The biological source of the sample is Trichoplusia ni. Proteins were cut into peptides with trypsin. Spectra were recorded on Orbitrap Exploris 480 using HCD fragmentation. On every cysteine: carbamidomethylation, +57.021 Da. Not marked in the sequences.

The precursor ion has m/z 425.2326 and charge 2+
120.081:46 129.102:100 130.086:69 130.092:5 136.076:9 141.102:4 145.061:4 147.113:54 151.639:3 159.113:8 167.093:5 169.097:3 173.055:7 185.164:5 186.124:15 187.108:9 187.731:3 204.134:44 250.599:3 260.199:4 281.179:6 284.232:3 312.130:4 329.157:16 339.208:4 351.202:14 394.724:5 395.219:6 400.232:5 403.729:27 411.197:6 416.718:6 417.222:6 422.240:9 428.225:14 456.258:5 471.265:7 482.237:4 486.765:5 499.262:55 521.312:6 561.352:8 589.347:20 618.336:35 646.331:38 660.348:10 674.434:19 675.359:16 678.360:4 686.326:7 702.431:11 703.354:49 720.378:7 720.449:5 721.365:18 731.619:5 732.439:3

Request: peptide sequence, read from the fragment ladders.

Precursor record: m/z 425.2326 | charge 2+ | neutral mass 848.451 Da.

Starting from water plus a proton (19.018), the y series reads from the C-terminus:
y1 147.113: +128.095 = K
y2 204.134: +57.021 = G
y3 351.202: +147.068 = F
y4 422.240: +71.038 = A
y5 521.312: +99.072 = V
Interval from the last y ion to the full peptide (MH+): 328.15 = an unassigned stretch

b fragments, read from the N-terminus, starting with one proton (1.007):
b ion 173.055: +172.048 = maybe D + G; order not shown
b ion 329.157: +156.102 = R
b ion 428.225: +99.068 = V
b ion 499.262: +71.037 = A
b ion 646.331: +147.069 = F
b ion 703.354: +57.023 = G
Remaining mass between the last b ion and MH+ - H2O: 128.09 = K

Sequence with mass gaps: {172.048}RVAFGK.

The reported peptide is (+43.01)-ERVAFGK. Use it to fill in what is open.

172.048: (+43.01)-E, 172.048 by calculation
Its calculated mass is 848.450 Da, and the precursor gives 848.451.

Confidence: good
What each peak is:
120.081	imm(F)
129.102	y1-H2O
130.086	y1-NH3
145.061	a1
147.113	y1
173.055	b1
186.124	y2-H2O
187.108	y2-NH3
204.134	y2
312.130	b2-NH3
329.157	b2
339.208	y6^2
351.202	y3
400.232	a3
411.197	b3-NH3
416.718	p-NH3^2
417.222	p-NH3^2 isotope
422.240	y4
428.225	b3
471.265	a4
482.237	b4-NH3
499.262	b4
521.312	y5
618.336	a5
646.331	b5
675.359	a6
686.326	b6-NH3
703.354	b6